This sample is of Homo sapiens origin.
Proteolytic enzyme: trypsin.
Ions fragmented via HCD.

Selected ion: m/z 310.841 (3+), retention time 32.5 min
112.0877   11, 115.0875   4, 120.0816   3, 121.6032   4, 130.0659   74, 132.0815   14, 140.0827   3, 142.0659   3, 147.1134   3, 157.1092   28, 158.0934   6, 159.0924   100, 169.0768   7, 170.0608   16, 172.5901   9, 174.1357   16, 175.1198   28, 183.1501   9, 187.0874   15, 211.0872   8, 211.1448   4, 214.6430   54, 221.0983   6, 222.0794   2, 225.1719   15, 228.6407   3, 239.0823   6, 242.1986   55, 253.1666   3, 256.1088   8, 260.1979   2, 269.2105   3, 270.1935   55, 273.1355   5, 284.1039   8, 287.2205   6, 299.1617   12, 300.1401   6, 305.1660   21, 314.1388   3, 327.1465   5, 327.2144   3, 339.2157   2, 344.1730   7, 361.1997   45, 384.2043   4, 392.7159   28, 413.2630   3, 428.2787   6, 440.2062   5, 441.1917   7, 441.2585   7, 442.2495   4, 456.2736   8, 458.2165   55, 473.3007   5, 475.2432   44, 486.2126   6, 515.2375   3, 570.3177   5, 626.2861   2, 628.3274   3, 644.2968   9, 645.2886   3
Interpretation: RIWNWR
Reliability: 80%
Observed mass: 929.501 Da
Annotation: 112.09 = imm(R-17); 157.11 = y1-18; 158.09 = y1-17; 159.09 = imm(W); 172.59 = y2-17^2; 175.12 = y1; 228.64 = b3^2; 242.20 = a2; 253.17 = b2-17; 270.19 = b2; 305.17 = parent-17^3; 344.17 = y2-17; 361.20 = y2; 428.28 = a3; 456.27 = b3; 458.22 = y3-17; 475.24 = y3; 570.32 = b4; 644.30 = y4-17